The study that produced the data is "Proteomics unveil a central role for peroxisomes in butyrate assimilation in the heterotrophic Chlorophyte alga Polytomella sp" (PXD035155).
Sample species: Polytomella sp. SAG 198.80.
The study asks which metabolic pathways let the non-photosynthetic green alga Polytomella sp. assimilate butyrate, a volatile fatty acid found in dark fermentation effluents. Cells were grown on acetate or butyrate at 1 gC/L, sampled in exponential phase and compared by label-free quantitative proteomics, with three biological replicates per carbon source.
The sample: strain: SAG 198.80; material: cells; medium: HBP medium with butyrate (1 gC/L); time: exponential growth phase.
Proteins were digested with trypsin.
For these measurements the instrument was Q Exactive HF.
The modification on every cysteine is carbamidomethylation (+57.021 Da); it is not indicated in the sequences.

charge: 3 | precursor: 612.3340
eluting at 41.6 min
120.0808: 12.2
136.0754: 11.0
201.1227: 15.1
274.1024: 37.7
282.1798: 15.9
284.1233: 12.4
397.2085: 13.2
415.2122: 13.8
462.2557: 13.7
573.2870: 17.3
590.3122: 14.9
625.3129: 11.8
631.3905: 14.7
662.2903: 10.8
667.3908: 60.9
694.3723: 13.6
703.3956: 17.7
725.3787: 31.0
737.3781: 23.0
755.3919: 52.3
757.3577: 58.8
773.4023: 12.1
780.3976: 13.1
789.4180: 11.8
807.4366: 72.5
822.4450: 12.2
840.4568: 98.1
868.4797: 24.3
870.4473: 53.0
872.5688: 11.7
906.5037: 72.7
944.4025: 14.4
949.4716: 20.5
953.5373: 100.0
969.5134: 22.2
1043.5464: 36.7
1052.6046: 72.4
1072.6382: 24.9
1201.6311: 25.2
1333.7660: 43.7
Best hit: TGDIDPALVLHLQN(+0.98)SLK
Match confidence: 90%
Alternatives: nothing close
PTMs: deamidation on N14
Elemental formula: C81H135N21O27
Monoisotopic mass: 1833.9836 Da
Share of listed intensity explained: 43%
Bond coverage: 8 of 16
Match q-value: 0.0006
Protein match: Probable acetate kinase (PPAR00522_LOCUS19293, A0A7S0VF08)
Location: 252-268
Precursor neutral mass: 1833.980 Da
Order not shown by the fragments: T1-D3, I4-D5, P6-L8, N14-K17
Fragment annotation:
120.0808: 12.2 n/a
136.0754: 11.0 n/a
201.1227: 15.1 internal SL
274.1024: 37.7 b3
282.1798: 15.9 internal PAL
284.1233: 12.4 internal DPA
397.2085: 13.2 internal IDPA
415.2122: 13.8 n/a
462.2557: 13.7 y4
573.2870: 17.3 y5-NH3
590.3122: 14.9 y5
625.3129: 11.8 n/a
631.3905: 14.7 internal PALVLH
662.2903: 10.8 n/a
667.3908: 60.9 y12++
694.3723: 13.6 n/a
703.3956: 17.7 y6
725.3787: 31.0 n/a
737.3781: 23.0 n/a
755.3919: 52.3 n/a
757.3577: 58.8 n/a
773.4023: 12.1 n/a
780.3976: 13.1 n/a
789.4180: 11.8 n/a
807.4366: 72.5 n/a
822.4450: 12.2 y7-H2O
840.4568: 98.1 y7
868.4797: 24.3 n/a
870.4473: 53.0 n/a
872.5688: 11.7 n/a
906.5037: 72.7 n/a
944.4025: 14.4 n/a
949.4716: 20.5 n/a
953.5373: 100.0 y8
969.5134: 22.2 n/a
1043.5464: 36.7 n/a
1052.6046: 72.4 y9
1072.6382: 24.9 n/a
1201.6311: 25.2 n/a
1333.7660: 43.7 n/a